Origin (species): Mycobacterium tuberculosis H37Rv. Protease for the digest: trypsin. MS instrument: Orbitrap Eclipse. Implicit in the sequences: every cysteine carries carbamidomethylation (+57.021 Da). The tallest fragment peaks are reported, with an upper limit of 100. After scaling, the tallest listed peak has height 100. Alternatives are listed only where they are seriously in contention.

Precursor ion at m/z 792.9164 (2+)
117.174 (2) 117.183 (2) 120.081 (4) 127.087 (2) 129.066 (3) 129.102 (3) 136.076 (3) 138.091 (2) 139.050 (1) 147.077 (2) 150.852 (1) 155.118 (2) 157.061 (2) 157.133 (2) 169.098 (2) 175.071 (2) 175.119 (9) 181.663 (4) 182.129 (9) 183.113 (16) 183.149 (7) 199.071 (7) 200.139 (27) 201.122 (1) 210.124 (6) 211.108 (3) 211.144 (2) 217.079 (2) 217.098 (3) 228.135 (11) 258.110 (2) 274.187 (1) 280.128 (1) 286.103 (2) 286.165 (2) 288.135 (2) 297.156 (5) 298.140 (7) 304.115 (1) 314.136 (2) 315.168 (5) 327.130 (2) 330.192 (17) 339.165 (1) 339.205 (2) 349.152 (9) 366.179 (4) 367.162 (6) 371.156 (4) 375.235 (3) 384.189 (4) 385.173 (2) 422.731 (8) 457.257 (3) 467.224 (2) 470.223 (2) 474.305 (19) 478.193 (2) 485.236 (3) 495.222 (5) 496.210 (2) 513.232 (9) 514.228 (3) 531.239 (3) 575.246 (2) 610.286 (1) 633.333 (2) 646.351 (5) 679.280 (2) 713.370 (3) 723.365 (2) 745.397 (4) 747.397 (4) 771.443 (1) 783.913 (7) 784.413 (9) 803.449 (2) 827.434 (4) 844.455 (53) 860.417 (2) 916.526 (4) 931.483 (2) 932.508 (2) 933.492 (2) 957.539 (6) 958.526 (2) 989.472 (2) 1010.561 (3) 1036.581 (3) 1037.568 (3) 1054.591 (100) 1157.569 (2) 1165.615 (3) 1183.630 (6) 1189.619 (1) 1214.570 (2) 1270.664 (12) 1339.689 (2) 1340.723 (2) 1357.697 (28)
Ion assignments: 175.12: y(1) | 274.19: y(2) | 375.24: y(3) | 474.31: y(4) | 646.35: y(6) | 747.40: y(7) | 844.46: y(8) | 422.73: y(8)^2 | 957.54: y(9) | 1054.59: y(10) | 1183.63: y(11) | 1270.66: y(12) | 1357.70: y(13) | 228.14: b(2) | 315.17: b(3) | 531.24: b(5) | 827.43: y(8)-NH3 | 1036.58: y(10)-H2O | 1037.57: y(10)-NH3 | 1165.62: y(11)-H2O | 1339.69: y(13)-H2O | 210.12: b(2)-H2O | 211.11: b(2)-NH3 | 297.16: b(3)-H2O | 298.14: b(3)-NH3 | 384.19: b(4)-H2O | 385.17: b(4)-NH3 | 513.23: b(5)-H2O | 610.29: b(6)-H2O | 723.37: b(7)-H2O | 200.14: a(2) | 783.91: precursor-H2O^2 | 147.08: SS-CO internal | 157.06: SS-H2O internal | 175.07: SS internal | 183.11: VT-H2O internal | 183.15: PL-CO internal | 201.12: VT internal | 211.14: PL internal | 286.10: SSE-H2O internal | 304.12: SSE internal | 314.14: SEP internal | 371.16: PTGD internal | 470.22: PTGDV internal | 784.41: precursor-H2O^2 M+1
Match: QVSSEPLPTGDVTVR - 0.99
Elemental formula: C67H113N19O25 | Error: +1.7 ppm | Intensity explained: 72% | Cleavages seen: 12 of 14 | Species: Mycobacterium tuberculosis